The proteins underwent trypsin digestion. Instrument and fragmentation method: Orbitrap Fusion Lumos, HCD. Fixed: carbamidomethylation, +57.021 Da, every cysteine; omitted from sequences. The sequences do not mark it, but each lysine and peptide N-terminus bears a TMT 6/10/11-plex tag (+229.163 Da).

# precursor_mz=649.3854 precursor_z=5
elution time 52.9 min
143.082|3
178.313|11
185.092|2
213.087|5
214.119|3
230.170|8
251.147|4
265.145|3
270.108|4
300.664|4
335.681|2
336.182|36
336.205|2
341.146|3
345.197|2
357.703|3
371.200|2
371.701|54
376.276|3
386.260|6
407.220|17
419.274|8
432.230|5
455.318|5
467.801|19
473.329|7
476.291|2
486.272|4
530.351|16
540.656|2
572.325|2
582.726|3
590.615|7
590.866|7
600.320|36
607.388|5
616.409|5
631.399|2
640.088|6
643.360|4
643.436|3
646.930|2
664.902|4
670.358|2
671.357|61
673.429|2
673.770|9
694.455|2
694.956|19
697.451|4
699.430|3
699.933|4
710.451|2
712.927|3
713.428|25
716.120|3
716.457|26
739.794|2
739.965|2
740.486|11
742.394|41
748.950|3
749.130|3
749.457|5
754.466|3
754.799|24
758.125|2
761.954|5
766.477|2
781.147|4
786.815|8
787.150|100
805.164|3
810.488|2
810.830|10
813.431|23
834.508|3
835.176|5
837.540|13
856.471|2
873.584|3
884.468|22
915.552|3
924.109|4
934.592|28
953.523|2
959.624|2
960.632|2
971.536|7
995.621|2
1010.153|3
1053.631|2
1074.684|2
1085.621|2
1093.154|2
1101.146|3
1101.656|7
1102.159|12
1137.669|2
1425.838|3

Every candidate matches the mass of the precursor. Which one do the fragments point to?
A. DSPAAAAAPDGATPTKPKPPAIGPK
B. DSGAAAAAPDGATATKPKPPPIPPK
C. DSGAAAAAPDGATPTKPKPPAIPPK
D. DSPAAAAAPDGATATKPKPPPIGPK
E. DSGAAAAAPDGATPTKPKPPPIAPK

Candidate D. b and y ion matches: 21 for A, 4 for B, 4 for C, 31 for D and 4 for E.

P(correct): 99%
Explained peaks:
143.082 → int AA
185.092 → int SP
213.087 → int PD
214.119 → int AAA
230.170 → intact tag
270.108 → int PDG
341.146 → int APDG
345.197 → b1
376.276 → y1
419.274 → y6^2
432.230 → b2
455.318 → y2-18
467.801 → y7^2
473.329 → y2
530.351 → y3
572.325 → a4
582.726 → y10^3
600.320 → b4
616.409 → y11^3
631.399 → int TATK
640.088 → y12^3
643.360 → a5
643.436 → y4
671.357 → b5
673.770 → y13^3
694.956 → y9^2
697.451 → y14^3
716.457 → y15^3
740.486 → y5
742.394 → b6
754.799 → y16^3
787.150 → y17^3
810.830 → y18^3
813.431 → b7
834.508 → y19^3
837.540 → y6
856.471 → a8
873.584 → y10^2
884.468 → b8
924.109 → y11^2
934.592 → y7
959.624 → y12^2
1010.153 → y13^2